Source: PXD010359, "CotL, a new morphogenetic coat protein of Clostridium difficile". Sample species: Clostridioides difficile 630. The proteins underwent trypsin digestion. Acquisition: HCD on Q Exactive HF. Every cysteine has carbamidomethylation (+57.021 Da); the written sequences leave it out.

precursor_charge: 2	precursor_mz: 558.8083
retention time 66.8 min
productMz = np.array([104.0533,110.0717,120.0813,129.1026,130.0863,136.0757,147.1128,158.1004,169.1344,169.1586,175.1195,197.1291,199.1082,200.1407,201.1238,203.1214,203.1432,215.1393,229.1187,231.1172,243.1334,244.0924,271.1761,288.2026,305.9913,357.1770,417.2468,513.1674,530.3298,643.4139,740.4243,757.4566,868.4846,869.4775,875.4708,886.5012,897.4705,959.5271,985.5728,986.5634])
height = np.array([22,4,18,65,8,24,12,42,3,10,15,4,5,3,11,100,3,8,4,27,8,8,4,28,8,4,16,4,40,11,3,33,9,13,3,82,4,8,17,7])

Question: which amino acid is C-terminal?
The residue is arginine (R).

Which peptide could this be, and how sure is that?
MVENIIELR
Assignment confidence: 99%

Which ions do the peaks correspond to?
104.0533 -> imm. M; 175.1195 -> y1; 201.1238 -> internal-VE-CO; 203.1214 -> a2; 215.1393 -> internal-IE-CO; 229.1187 -> internal-VE; 231.1172 -> b2; 243.1334 -> internal-IE; 244.0924 -> internal-EN; 271.1761 -> y2-NH3; 288.2026 -> y2; 357.1770 -> internal-ENI; 417.2468 -> y3; 530.3298 -> y4; 643.4139 -> y5; 740.4243 -> y6-NH3; 757.4566 -> y6; 868.4846 -> y7-H2O; 869.4775 -> y7-NH3; 886.5012 -> y7; 985.5728 -> y8

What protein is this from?
Spermidine/putrescine import ATP-binding protein PotA (potA, Q18AM3), residues 1 to 9.